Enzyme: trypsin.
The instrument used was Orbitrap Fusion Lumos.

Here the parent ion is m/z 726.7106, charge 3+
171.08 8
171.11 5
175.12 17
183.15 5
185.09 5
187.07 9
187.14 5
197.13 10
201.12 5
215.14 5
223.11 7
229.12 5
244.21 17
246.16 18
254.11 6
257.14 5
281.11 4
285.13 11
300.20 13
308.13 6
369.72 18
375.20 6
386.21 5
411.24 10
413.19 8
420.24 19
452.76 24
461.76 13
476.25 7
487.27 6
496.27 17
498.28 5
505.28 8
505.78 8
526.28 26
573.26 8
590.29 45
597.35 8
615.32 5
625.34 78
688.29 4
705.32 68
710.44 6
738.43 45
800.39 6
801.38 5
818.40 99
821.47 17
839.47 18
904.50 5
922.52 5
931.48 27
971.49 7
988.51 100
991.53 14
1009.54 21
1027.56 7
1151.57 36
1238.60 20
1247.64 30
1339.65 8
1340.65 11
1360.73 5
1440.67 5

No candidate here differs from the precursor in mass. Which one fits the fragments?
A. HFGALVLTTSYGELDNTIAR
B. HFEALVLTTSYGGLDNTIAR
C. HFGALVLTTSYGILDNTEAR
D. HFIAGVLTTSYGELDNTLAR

C = HFGALVLTTSYGILDNTEAR. Ion matches (b and y): 18 for A, 3 for B, 23 for C and 17 for D.

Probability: 99%
Fragment ions:
171.11: int. GI
175.12: y1
187.14: int. LT-CO
197.13: int. LT-H2O
201.12: int. LD-CO
215.14: int. LT
229.12: int. LD
246.16: y2
257.14: a2
285.13: b2
308.13: int. SYG
369.72: b7++
375.20: y3
411.24: b8-H2O++
413.19: b4
420.24: b8++
461.76: b9-H2O++
476.25: y4
498.28: a5
505.28: b10-H2O++
505.78: b10-H2O++ isotope
526.28: b5
573.26: y5-NH3
590.29: y5
597.35: a6
615.32: b12-H2O++
625.34: b6
688.29: y6-NH3
705.32: y6
710.44: a7
738.43: b7
800.39: y7-H2O
801.38: y7-NH3
818.40: y7
821.47: b8-H2O
839.47: b8
922.52: b9-H2O
931.48: y8
988.51: y9
1009.54: b10-H2O
1027.56: b10
1151.57: y10
1238.60: y11
1247.64: b12
1339.65: y12
1340.65: y12 isotope
1360.73: b13